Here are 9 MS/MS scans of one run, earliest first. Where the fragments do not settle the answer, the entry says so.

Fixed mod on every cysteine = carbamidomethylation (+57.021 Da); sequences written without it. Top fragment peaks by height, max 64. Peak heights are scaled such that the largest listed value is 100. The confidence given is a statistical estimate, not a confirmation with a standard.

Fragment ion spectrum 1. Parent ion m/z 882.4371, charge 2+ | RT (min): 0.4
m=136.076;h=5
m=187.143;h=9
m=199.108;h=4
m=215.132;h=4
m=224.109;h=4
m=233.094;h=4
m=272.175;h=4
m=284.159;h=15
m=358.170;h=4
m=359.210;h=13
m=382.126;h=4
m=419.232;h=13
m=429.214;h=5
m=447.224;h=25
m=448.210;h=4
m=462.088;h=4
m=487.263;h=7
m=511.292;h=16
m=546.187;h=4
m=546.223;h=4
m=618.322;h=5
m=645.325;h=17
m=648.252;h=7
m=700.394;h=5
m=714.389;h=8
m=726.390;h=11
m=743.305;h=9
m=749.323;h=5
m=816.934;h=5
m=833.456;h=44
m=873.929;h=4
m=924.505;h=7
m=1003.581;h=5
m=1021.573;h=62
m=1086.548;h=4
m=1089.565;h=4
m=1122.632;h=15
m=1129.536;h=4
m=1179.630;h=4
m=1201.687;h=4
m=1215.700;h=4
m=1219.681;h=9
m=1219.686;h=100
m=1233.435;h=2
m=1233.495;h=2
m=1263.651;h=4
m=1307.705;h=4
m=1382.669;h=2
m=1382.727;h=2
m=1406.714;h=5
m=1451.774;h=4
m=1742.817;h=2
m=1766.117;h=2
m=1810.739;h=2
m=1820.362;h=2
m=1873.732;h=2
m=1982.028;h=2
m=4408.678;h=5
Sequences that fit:
1. TLS[Phospho]YPTPPLNLQSPR (confidence 95%)
Marked peaks:
y2 +PR	272.175
y3 +S	359.210
y4 +Q	487.263
y6 +NL	714.389
y9 +PPL	1021.573
y9^2	511.292
y10 +T	1122.632
y11 +P	1219.681
y12 +Y	1382.727
b6	743.305
y9-H2O	1003.581
y11-H2O	1201.687
y13-H3PO4	1451.774
y13-H3PO4^2	726.390
b3-H3PO4	284.159
b4-H3PO4	447.224
b6-H3PO4	645.325
b11-H3PO4	1179.630
b12-H3PO4	1307.705
a2	187.143
precursor-H3PO4^2	833.456
precursor-NH3^2	873.929
PT internal	199.108
immonium Y	136.076

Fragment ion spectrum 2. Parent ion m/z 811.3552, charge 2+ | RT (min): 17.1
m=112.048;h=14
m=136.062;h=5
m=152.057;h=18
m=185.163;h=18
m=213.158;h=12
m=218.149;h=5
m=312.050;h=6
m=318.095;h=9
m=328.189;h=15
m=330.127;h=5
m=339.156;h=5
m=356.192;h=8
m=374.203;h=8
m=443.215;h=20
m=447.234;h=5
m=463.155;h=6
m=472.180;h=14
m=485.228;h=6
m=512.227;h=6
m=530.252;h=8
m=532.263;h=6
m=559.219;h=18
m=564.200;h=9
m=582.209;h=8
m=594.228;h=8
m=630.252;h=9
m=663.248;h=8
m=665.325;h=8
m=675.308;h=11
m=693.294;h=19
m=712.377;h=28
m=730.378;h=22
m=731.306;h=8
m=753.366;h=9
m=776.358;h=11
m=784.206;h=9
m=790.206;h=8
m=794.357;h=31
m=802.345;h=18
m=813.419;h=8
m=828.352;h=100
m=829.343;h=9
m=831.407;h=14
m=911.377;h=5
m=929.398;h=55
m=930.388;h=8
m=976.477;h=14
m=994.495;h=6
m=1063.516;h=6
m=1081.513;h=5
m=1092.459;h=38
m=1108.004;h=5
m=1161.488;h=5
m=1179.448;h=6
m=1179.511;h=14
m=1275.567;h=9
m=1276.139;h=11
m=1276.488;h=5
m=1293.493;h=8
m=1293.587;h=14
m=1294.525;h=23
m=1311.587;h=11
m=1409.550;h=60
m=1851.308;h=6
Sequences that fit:
1. LVDDSYTPTASSS[Phospho]AK (confidence 70%)
2. LVDDSYTPTASS[Phospho]SAK (confidence 30%)
Marked peaks (top candidate):
y2 +AK	218.149
y4 +SS[Phospho]	472.180
y5 +S	559.219
y6 +A	630.252
y7 +T	731.306
y8 +P	828.352
y9 +T	929.398
y10 +Y	1092.459
y11 +S	1179.511
y12 +D	1294.525
y13 +D	1409.550
b2 +LV	213.158
b3 +D	328.189
b4 +D	443.215
b5 +S	530.252
b7 +YT	794.357
y4-H3PO4	374.203
y6-H3PO4	532.263
y8-H3PO4	730.378
y9-H3PO4	831.407
y9-H2O	911.377
y10-H3PO4	994.495
y11-H3PO4	1081.513
y11-H2O	1161.488
y12-H2O	1276.488
y13-H3PO4	1311.587
b5-H2O	512.227
b6-H2O	675.308
b7-H2O	776.358
a2	185.163
precursor-H2O^2	802.345
DDS internal	318.095

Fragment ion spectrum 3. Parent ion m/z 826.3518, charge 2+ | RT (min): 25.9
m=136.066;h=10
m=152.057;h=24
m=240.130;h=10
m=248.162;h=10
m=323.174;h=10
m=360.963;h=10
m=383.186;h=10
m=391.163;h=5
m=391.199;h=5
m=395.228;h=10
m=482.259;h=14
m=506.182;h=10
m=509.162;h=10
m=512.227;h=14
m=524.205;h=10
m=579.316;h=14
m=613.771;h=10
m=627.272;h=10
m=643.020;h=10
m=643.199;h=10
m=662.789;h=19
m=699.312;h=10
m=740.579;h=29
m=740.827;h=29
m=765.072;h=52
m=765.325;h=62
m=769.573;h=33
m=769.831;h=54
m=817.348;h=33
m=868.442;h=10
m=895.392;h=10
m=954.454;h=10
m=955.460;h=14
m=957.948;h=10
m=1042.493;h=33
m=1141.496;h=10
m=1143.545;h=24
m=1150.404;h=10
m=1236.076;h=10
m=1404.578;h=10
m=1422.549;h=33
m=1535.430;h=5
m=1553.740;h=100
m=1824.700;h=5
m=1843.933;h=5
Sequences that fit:
1. S[Phospho]FGHTSSSTTPSFTK (confidence 99%)
Marked peaks:
y2 +TK	248.162
y3 +F	395.228
y4 +S	482.259
y5 +P	579.316
y8 +STT	868.442
y9 +S	955.460
y10 +S	1042.493
y11 +T	1143.545
b4	509.162
b5-H3PO4	512.227
precursor-H2O^2	817.348

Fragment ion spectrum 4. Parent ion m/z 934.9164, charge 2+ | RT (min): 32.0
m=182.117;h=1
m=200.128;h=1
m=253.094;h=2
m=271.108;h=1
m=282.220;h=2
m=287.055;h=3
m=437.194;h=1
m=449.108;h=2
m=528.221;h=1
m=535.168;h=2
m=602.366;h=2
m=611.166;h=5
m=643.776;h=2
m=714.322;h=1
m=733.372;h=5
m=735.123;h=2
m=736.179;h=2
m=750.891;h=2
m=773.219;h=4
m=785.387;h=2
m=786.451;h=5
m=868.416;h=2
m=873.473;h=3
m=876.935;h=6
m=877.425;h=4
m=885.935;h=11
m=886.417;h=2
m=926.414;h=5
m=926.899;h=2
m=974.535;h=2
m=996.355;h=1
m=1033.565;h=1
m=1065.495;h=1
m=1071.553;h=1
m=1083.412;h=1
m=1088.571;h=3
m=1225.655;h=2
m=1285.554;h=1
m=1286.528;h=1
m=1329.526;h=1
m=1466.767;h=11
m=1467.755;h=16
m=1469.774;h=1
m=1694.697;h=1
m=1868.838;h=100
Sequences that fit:
1. NSS[Phospho]FQHNTSPSSGIGIR (confidence 80%)
2. NS[Phospho]SFQHNTSPSSGIGIR (confidence 15%)
Marked peaks (top candidate):
y6	602.366
y8 +PS	786.451
y9 +S	873.473
y10 +T	974.535
y11 +N	1088.571
y14^2 +FQH	750.891
b8	996.355
b16	1694.697
y11-NH3	1071.553
y15-H3PO4^2	785.387
b3-H3PO4	271.108
precursor-H3PO4^2	885.935
precursor-NH3^2	926.414
precursor	1868.838

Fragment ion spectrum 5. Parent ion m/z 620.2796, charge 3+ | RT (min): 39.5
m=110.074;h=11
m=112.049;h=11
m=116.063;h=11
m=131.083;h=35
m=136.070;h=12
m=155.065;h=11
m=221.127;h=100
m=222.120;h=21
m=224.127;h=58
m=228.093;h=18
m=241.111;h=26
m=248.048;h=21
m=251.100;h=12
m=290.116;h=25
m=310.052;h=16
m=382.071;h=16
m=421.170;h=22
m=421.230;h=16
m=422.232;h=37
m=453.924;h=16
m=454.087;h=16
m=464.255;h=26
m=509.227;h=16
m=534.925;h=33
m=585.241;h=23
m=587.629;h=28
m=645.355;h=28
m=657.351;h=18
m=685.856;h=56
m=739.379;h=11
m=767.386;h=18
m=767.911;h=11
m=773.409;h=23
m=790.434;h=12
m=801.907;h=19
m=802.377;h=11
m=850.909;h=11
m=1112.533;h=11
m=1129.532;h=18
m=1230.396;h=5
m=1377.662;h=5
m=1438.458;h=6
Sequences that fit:
1. SAS[Phospho]YGALSDHQFSRPR (confidence 65%)
2. S[Phospho]ASYGALSDHQFSRPR (confidence 25%)
Marked peaks (top candidate):
y6	790.434
y7^2 +H	464.255
y9 +SD	1129.532
y11^2 +AL	657.351
y12^2 +G	685.856
y13^2 +Y	767.386
y5-NH3	645.355
y6-NH3	773.409
y9-NH3	1112.533
y14-H3PO4^2	801.907
a2	131.083
precursor-H3PO4^3	587.629
immonium H	110.074

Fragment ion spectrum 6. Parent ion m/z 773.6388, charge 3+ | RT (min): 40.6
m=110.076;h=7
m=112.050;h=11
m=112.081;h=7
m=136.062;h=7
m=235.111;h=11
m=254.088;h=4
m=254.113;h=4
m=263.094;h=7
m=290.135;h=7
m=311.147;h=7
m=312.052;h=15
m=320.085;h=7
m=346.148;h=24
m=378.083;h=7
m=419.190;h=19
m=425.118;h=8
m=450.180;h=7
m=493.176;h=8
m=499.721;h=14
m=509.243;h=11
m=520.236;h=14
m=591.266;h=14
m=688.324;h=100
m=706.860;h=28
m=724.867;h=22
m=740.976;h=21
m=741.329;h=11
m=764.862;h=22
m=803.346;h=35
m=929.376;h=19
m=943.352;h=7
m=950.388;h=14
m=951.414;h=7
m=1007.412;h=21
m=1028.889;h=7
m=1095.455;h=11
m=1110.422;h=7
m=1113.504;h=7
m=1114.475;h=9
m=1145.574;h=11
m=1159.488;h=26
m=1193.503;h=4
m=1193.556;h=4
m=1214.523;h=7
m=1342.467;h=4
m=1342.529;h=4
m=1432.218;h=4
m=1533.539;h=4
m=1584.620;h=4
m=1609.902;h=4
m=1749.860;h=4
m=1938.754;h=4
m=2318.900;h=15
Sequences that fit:
1. HPEYFADS[Phospho]PSTGM[Oxidation]DPATRDE (confidence 90%)
Marked peaks:
y3 +RDE	419.190
y4 +T	520.236
y5 +A	591.266
y6 +P	688.324
y7 +D	803.346
y8 +M[Oxidation]	950.388
y9 +G	1007.412
b18^2	1028.889
b3-H2O	346.148
b8-H3PO4	929.376
b11-H3PO4	1214.523
precursor-H3PO4^3	740.976
precursor	2318.900

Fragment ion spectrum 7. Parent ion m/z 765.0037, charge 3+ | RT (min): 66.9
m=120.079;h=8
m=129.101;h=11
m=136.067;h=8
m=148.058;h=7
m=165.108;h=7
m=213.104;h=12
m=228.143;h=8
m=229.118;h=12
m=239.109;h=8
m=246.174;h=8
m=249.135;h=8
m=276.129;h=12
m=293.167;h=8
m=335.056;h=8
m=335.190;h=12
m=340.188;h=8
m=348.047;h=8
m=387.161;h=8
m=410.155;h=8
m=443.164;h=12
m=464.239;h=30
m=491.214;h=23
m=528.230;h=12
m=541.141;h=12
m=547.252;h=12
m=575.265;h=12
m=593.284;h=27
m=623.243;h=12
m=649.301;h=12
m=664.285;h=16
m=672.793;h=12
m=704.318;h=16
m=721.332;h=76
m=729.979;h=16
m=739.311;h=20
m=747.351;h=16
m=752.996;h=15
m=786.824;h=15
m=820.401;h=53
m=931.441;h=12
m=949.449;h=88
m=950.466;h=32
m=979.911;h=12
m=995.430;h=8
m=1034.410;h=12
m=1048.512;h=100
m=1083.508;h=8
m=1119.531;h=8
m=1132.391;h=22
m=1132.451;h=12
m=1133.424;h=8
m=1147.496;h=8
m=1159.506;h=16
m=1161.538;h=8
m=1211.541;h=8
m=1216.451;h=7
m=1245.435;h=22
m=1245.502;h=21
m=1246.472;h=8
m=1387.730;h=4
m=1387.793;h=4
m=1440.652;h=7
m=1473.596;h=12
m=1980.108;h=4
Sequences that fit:
1. FQQSTM[Oxidation]S[Phospho]PEIVEVQEESTK (confidence 90%)
Marked peaks:
y3 +STK	335.190
y4 +E	464.239
y5 +E	593.284
y6 +Q	721.332
y7 +V	820.401
y8 +E	949.449
y9 +V	1048.512
b2 +FQ	276.129
b6	739.311
b9 +S[Phospho]PE	1132.391
b10 +I	1245.502
b12 +VE	1473.596
y1-H2O	129.101
y5-H2O	575.265
y6-NH3	704.318
y8-H2O	931.441
b3-NH3	387.161
b9-H3PO4	1034.410
b10-H3PO4	1147.496
VE internal	229.118
PEI internal	340.188
immonium F	120.079

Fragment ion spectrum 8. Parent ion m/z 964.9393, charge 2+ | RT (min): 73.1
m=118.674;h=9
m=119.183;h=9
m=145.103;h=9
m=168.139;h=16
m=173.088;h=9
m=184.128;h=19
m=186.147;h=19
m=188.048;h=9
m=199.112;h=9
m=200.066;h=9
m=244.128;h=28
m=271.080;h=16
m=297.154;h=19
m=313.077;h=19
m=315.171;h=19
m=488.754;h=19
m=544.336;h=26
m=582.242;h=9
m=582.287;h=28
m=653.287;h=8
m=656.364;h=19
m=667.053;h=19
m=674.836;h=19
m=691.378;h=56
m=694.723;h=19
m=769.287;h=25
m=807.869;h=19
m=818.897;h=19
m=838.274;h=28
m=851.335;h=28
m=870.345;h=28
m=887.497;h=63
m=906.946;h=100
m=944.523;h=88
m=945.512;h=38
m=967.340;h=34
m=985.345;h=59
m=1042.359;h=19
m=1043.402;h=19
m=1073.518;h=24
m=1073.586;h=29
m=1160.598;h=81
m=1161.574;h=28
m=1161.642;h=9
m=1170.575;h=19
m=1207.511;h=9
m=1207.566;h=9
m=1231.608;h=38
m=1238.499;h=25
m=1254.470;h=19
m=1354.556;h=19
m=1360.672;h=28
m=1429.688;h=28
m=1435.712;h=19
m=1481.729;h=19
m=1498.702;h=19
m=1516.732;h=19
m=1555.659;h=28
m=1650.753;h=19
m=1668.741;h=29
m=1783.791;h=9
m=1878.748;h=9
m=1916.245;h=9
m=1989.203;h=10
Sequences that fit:
1. AATASS[Phospho]EASEGPVM[Oxidation]GLINK (confidence 70%)
2. AATAS[Phospho]SEASEGPVM[Oxidation]GLINK (confidence 25%)
Marked peaks (top candidate):
y5	544.336
y6 +M[Oxidation]	691.378
y8 +PV	887.497
y9 +G	944.523
y10 +E	1073.586
y11 +S	1160.598
y13 +EA	1360.672
y15^2 +SS[Phospho]	807.869
b3 +AAT	244.128
b4 +A	315.171
b8	769.287
b10 +SE	985.345
b11 +G	1042.359
b13 +PV	1238.499
b16 +M[Oxidation]GL	1555.659
b17 +I	1668.741
y14-H3PO4	1429.688
y15-H3PO4	1516.732
b4-H2O	297.154
b10-H2O	967.340

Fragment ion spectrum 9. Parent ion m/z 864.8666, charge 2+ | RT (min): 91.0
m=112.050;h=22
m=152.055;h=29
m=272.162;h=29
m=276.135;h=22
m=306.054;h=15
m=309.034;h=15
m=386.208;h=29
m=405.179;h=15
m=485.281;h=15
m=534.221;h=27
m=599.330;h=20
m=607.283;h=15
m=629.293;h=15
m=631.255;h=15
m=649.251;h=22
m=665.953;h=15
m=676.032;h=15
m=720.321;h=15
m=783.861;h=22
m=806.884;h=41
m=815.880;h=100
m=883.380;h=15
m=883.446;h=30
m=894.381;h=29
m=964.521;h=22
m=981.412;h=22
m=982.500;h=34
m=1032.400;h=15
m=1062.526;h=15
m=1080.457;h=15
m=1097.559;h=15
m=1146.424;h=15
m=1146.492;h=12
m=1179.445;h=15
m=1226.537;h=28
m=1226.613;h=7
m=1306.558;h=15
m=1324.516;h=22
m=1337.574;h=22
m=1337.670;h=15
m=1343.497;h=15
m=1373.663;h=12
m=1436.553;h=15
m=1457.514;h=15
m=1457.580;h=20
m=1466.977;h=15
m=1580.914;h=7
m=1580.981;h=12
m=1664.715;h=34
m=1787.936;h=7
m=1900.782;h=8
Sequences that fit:
1. M[Oxidation]KEEDVSS[Phospho]QNVNPR (confidence 70%)
2. M[Oxidation]KEEDVS[Phospho]SQNVNPR (confidence 25%)
Marked peaks (top candidate):
y3 +NPR	386.208
y4 +V	485.281
y5 +N	599.330
y7 +S[Phospho]Q	894.381
y8 +S	981.412
b2 +M[Oxidation]K	276.135
b3 +E	405.179
b4 +E	534.221
b5 +D	649.251
b11	1343.497
b12 +N	1457.580
y8-H3PO4	883.446
y9-H3PO4	982.500
y11-H2O	1306.558
y12-NH3	1436.553
b10-H3PO4	1146.492
precursor-H3PO4^2	815.880

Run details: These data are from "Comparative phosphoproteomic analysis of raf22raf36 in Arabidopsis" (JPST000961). Source species: Arabidopsis thaliana. The digestion used trypsin. Run on TripleTOF 5600.